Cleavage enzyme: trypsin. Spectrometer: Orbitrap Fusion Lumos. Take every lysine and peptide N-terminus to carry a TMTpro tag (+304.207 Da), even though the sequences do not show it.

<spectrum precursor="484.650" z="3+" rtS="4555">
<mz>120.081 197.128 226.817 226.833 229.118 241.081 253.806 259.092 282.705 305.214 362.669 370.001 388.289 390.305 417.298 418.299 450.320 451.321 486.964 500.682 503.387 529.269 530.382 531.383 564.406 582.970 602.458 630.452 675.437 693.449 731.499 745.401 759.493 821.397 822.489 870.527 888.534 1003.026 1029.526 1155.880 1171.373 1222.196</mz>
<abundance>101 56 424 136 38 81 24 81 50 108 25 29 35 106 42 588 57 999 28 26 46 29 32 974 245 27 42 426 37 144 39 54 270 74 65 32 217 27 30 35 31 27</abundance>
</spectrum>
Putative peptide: LIVEEIK, 0.99
Mods: only the fixed ones; Chemical formula: C55[13C]14H120N10[15N]4O18; Explained intensity: 77%; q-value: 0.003; Stretches of unproven order: none
Fragment matches: y1 at 451.321, y2 at 564.406, y2++ at 282.705, y3 at 693.449, y4 at 822.489, b1 at 418.299, b2 at 531.383, b3 at 630.452, b4 at 759.493, b5 at 888.534, y3-H2O at 675.437, b5-H2O at 870.527, a1 at 390.305, a2 at 503.387, a3 at 602.458, a4 at 731.499, internal-VE at 229.118, internal-EE-H2O at 241.081, internal-EE at 259.092, tag ion at 305.214